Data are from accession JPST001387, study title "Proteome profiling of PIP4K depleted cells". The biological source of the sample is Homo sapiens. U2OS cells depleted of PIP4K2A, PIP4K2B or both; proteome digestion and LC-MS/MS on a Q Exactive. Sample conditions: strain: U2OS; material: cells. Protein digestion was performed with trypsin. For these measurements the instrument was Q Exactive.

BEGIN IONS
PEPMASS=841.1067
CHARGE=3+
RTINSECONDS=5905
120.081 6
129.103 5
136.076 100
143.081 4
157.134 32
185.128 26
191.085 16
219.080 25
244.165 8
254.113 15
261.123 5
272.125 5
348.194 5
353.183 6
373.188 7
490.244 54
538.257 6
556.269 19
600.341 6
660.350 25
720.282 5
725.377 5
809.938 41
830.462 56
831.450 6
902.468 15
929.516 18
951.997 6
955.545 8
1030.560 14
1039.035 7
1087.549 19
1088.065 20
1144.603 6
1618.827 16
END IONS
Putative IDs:
1. ALYPSSVGQPFQGAYLEINKNPK [90%]
Chemical formula: C116H177N29O34; Error: -1.2 ppm; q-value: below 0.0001; Protein: Unconventional myosin-Ib (MYO1B, O43795); Residues: 953-975; Taxon: Homo sapiens
Interpreted peaks:
* 120.08 = imm(F)
* 129.10 = y_1-H2O
* 136.08 = imm(Y)
* 157.13 = a_2
* 185.13 = b_2
* 244.17 = y_2
* 254.11 = internal PSS-H2O
* 261.12 = internal YP
* 272.13 = internal PSS
* 348.19 = b_3
* 373.19 = internal QPF
* 556.27 = internal PSSVGQ
* 600.34 = y_5
* 725.38 = y_20+++
* 809.94 = y_14++
* 902.47 = y_16++
* 952.00 = y_17++
* 955.55 = y_8
* 1039.04 = y_19++
* 1087.55 = y_20++
* 1618.83 = y_14